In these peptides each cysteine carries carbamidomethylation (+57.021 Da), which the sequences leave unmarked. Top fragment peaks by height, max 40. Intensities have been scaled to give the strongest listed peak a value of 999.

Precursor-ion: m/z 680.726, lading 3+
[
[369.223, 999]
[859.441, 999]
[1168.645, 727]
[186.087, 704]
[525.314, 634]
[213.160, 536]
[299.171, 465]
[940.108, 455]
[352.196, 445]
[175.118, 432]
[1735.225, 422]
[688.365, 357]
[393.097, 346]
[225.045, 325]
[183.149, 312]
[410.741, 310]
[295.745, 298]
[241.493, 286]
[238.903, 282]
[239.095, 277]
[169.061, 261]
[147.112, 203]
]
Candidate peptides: {"GQILVITFPLVGNYGVPPR": 0.90}
Modifications: none
Formula: C97H154N24O24
Theoretical neutral mass: 2039.1568 Da
Bonds covered: 7 of 18
Peaks accounted for: {"169.061": "b2-NH3", "175.118": "y1", "186.087": "b2", "213.160": "internal LV", "299.171": "b3", "352.196": "y3-NH3", "369.223": "y3", "525.314": "y5", "859.441": "y8", "1168.645": "y11"}

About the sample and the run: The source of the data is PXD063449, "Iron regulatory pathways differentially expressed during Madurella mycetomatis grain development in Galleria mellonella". Organism: Madurella mycetomatis. Cleavage enzyme: trypsin. Measured on Q Exactive (HCD).